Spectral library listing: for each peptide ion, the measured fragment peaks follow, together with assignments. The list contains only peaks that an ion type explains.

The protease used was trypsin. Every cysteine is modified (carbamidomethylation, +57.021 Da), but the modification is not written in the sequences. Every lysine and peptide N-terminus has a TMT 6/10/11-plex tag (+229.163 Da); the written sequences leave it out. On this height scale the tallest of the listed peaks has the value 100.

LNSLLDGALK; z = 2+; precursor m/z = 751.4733
230.170;100 (intact tag),315.258;15 (a1),343.253;20 (b1),376.274;56 (y1),
457.297;11 (b2),489.358;14 (y2),516.332;6 (a3),526.316;3 (b3-H2O),
544.327;16 (b3),560.393;3 (y3),617.416;44 (y4),629.417;10 (a4),
657.412;14 (b4),732.445;11 (y5),742.962;4 (precursor-NH3^2+),770.494;7 (b5),
845.529;13 (y6),885.521;24 (b6),942.542;4 (b7),958.605;4 (y7),
1013.578;7 (b8),1126.667;4 (b9),1159.682;4 (y9)
ID confidence: 0.99

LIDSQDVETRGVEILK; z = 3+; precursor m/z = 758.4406
230.170;100 (intact tag),315.259;12 (a1),343.254;22 (b1),376.275;58 (y1),
456.338;10 (b2),489.359;15 (y2),571.364;26 (b3),572.864;21 (y8^2+),
602.443;10 (y3),658.397;5 (b4),686.919;20 (y10^2+),687.421;23 (y10^2+ M+1),
731.488;9 (y4),752.769;6 (precursor-NH3^3+),851.976;15 (y13^2+),852.479;23 (y13^2+ M+1),
887.573;11 (y6),901.482;24 (b6),1129.595;4 (b8)
ID confidence: 0.99